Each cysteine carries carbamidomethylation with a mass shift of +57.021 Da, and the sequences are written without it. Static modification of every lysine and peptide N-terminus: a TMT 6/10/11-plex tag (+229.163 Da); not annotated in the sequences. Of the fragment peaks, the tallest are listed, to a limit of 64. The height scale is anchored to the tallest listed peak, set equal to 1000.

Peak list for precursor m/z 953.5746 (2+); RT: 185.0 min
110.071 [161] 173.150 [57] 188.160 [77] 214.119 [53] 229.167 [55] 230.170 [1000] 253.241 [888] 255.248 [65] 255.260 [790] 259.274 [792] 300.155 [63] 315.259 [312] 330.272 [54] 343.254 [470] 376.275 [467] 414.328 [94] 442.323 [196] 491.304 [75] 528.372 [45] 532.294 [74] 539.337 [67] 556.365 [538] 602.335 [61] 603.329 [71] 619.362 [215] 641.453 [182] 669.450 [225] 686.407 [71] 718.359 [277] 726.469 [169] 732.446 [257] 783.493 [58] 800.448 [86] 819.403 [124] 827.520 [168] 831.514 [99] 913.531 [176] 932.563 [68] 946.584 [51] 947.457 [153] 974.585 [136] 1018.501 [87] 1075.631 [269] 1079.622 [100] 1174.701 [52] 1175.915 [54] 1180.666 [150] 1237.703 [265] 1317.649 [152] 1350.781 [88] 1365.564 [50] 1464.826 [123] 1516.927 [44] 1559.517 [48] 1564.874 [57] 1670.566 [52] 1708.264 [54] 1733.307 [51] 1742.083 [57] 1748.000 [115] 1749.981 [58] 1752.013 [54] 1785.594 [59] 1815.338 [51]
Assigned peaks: 376.28 [y1 +K], 491.30 [y2 +D], 619.36 [y3 +Q], 732.45 [y4 +L], 831.51 [y5 +V], 932.56 [y6 +T], 1079.62 [y7 +F], 1180.67 [y8 +T], 1237.70 [y9 +G], 1350.78 [y10 +I], 1464.83 [y11 +N], 343.25 [b1 +L], 442.32 [b2 +V], 556.37 [b3 +N], 669.45 [b4 +I], 726.47 [b5 +G], 827.52 [b6 +T], 974.59 [b7 +F], 1075.63 [b8 +T], 1174.70 [b9 +V], 602.34 [y3-NH3], 539.34 [b3-NH3], 315.26 [a1], 414.33 [a2], 528.37 [a3], 641.45 [a4], 214.12 [int(VN)], 230.17 [tag ion]
Top candidate: LVNIGTFTVLQDK - 99%
PTMs: only the fixed ones
Monoisotopic mass: 1905.1341 Da
Precursor mass error: +0.3 ppm
Share of listed intensity explained: 53%
Cleavages seen: 12 of 12
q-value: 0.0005
Source protein: Mitochondria-eating protein (MGAL_10B062351, A0A8B6E895)
Residues: 8-20
Organism: Mytilus galloprovincialis
Neutral mass: 1905.135 Da
Order taken from the database: none

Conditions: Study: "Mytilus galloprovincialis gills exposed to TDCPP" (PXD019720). In terms of species, the sample is from Mytilus galloprovincialis. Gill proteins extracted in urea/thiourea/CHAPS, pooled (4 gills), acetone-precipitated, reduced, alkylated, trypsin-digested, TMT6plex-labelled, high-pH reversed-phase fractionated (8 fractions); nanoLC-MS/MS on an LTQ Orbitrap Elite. The sample: run type: fraction series; material: gills; mixed conditions: control, solvent control (acetone) and TDCPP 10 µg/L at 7 and 28 days; extract: high pH reversed-phase peptide fraction; fraction: fraction 8. Enzyme: trypsin. MS/MS acquired on LTQ Orbitrap Elite.